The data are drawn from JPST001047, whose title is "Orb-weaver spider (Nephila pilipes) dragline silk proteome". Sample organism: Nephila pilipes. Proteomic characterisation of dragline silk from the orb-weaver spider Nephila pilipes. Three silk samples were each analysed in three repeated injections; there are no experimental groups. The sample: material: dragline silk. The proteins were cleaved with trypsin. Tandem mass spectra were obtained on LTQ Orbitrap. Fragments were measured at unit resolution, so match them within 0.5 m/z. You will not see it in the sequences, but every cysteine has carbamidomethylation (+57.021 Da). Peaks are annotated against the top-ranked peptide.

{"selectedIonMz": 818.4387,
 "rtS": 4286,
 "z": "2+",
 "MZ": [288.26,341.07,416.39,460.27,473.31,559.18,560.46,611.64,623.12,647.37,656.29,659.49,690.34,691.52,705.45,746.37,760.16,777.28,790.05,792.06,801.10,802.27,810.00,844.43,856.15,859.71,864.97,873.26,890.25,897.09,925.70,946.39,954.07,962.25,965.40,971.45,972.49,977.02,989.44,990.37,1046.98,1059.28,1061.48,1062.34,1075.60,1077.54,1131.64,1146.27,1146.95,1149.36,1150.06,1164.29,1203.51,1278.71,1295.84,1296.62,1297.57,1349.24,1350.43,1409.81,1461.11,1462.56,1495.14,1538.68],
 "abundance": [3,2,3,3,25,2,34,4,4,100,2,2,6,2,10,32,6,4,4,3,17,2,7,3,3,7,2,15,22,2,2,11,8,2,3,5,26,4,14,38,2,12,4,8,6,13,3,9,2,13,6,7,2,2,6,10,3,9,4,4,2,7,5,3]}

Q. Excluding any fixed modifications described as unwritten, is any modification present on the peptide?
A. No reportable modification.

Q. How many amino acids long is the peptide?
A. 15 amino acid residues.

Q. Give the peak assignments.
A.
y2 +IR 288.26
y3 +Q 416.39
y4 +G 473.31
y5 +S 560.46
y6 +S 647.37
y7 +V 746.37
y9 +SL 946.39
y10 +D 1061.48
y12 +FS 1295.84
b3 +INI 341.07
b6 +FSD 690.34
b7 +S 777.28
b8 +L 890.25
b9 +V 989.44
y11-NH3 1131.64
y12-NH3 1278.71
b8-NH3 873.26
b9-H2O 971.45
b9-NH3 972.49
b12-NH3 1203.51
a4 460.27
b6 13C 691.52

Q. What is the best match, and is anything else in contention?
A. INIFSDSLVSSGQIR
ID confidence: high, 99%
Other possibilities: none in contention

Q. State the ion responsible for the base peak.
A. That's y6 at m/z 647.37, in other words the last 6 residues (SSGQIR), charge 1+.

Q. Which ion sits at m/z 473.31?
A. Identity of m/z 473.31: y4 - the last 4 residues (GQIR), charge 1+.